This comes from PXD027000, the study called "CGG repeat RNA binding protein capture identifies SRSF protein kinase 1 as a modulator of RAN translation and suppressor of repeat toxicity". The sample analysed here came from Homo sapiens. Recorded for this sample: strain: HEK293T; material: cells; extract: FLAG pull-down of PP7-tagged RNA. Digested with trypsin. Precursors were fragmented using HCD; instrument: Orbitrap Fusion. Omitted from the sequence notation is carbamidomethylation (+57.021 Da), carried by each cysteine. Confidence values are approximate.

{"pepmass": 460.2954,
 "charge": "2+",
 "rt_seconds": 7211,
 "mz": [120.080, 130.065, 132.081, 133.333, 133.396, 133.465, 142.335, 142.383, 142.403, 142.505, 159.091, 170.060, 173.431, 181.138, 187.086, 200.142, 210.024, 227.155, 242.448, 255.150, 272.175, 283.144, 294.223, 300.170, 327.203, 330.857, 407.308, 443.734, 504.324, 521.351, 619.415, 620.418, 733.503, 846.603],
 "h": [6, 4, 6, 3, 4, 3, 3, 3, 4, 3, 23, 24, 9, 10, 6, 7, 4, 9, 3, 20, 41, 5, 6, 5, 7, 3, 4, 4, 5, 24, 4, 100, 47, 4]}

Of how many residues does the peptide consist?
It has 7 residues.

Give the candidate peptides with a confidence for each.
- WIVNLIR[Label:13C(6)] (confidence 0.99)

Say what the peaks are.
620.42 is y(5) | 733.50 is y(6) | 272.18 is a(2) | 521.35 is y(4) | 159.09 is Imm-W | 181.14 is y(1) | 327.20 is int IVN | 294.22 is y(2) | 504.32 is y(4)-NH3 | 300.17 is b(2) | 407.31 is y(3)

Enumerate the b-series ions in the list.
b2.

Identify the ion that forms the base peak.
m/z 620.418 is labelled y(5), which refers to the last 5 residues (VNLIR), charge 1+.

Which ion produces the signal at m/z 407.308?
What appears at m/z 407.308 is y(3), namely the last 3 residues (LIR), charge 1+.

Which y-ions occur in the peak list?
y1, y2, y3, y4, y5 and y6.